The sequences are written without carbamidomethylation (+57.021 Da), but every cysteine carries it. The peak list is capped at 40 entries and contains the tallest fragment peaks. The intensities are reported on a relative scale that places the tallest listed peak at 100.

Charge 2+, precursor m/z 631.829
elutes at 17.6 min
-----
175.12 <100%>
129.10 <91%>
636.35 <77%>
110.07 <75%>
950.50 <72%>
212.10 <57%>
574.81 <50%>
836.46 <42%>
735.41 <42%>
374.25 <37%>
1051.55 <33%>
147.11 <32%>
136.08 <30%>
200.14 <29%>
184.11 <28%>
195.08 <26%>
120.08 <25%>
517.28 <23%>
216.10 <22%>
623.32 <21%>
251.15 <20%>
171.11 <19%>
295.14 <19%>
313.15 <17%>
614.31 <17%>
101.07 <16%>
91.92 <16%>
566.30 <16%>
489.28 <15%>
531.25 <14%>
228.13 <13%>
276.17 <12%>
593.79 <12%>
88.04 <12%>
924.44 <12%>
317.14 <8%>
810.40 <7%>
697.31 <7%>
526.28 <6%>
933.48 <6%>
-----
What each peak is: 88.04 imm. D, 120.08 imm. F, 175.12 y1+, 184.11 a2+, 195.08 b2-NH3+, 200.14 AK internal, 212.10 b2+, 216.10 TN internal, 295.14 b3-H2O+, 313.15 b3+, 317.14 TNT internal, 374.25 y3+, 489.28 y4+, 517.28 y9-H2O++, 526.28 y9++, 574.81 y10++, 623.32 parent-NH3++, 636.35 y5+, 735.41 y6+, 836.46 y7+, 933.48 y8-NH3+, 950.50 y8+, 1051.55 y9+
ID: NPTNTVFDAKR
Certainty: 0.99
Runners-up: none found
PTMs: none
Chemical formula: C54H87N17O18
Calculated mass: 1261.6415 Da
Intensity explained: 65%
Cleavages seen: 9 of 10
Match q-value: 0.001
Precursor neutral mass: 1261.643 Da
Residues the ladder does not order: A9-K10

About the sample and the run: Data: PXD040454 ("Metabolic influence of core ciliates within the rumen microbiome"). Sample species: Capra hircus. Sample details: material: rumen fluid. The digestion used trypsin. Acquired on Q Exactive HF.